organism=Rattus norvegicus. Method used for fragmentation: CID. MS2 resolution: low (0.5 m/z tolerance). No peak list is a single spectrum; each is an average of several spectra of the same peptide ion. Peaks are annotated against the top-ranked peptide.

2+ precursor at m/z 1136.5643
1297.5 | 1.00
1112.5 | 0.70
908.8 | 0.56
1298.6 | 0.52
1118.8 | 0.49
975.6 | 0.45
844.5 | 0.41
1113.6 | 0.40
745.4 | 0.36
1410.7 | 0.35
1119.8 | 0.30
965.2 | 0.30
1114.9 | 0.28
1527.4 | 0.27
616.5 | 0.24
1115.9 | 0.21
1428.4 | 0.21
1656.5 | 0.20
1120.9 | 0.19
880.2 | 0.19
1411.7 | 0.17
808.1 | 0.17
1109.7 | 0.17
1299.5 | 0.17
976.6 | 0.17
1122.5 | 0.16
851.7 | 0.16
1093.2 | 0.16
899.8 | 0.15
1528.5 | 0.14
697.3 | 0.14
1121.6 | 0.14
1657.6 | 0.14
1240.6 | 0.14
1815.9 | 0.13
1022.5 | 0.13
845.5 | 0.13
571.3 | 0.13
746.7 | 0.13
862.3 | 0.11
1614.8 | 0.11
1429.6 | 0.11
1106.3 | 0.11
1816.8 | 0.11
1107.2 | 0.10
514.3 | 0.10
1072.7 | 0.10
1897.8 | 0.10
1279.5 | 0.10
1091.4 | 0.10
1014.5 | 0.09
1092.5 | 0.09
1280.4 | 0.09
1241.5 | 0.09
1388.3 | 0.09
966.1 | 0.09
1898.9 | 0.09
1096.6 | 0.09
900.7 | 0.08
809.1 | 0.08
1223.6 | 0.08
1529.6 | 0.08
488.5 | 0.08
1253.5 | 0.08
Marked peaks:
488.5  y4
514.3  b5
571.3  b6
616.5  y5
697.3  b8-H2O
745.4  y6
808.1  y14 2+
844.5  y7
845.5  y7 isotope
851.7  y15 2+
862.3  b9
880.2  y16 2+
908.8  y17 2+
965.2  y18 2+
975.6  y8
976.6  y8 isotope
1014.5  b11-H2O or y19 2+
1112.5  y9
1113.6  y9 isotope
1223.6  y10-NH3
1240.6  y10
1241.5  y10 isotope
1279.5  b13-H2O or y11-H2O
1297.5  y11 or b13
1410.7  y12
1411.7  y12 isotope
1428.4  b14
1429.6  b14 isotope
1614.8  y14
1656.5  b16
1657.6  b16 isotope
1815.9  y17
1816.8  y17 isotope
1897.8  b18
1898.9  b18 isotope
Match: C[+39.9949]TVIGGSGFLGQHMVEQLLSR
Chance of being right: 0.99
Runners-up: none
Modified residues: cyclised carbamidomethylation on C1
Matched intensity: 63%
Protein's organism: Rattus norvegicus